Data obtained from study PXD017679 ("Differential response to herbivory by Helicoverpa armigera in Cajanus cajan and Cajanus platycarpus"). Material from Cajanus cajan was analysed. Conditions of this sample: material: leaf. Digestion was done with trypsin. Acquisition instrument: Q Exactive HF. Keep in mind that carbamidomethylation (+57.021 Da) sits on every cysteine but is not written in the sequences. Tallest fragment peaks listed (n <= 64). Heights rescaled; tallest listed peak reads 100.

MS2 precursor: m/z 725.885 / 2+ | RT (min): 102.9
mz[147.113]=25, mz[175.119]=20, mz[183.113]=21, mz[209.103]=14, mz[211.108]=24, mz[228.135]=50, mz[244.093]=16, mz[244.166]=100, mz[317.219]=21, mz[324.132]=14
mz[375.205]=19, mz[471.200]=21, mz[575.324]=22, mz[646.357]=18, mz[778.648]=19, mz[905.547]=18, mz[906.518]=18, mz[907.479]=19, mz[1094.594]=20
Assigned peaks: 147.113 = y1 +K; 244.166 = y2 +P; 375.205 = y3 +M; 575.324 = y5 +SL; 646.357 = y6 +A; 906.518 = y8 +FL; 1094.594 = y10 +ST; 228.135 = b2 +LN; 211.108 = b2-NH3; 244.093 = internal-NE
Peptide: LNESTFLASLMPK [99%]
Calculated monoisotopic mass: 1449.7538 Da
Explained intensity: 65%
Measured neutral mass: 1449.755 Da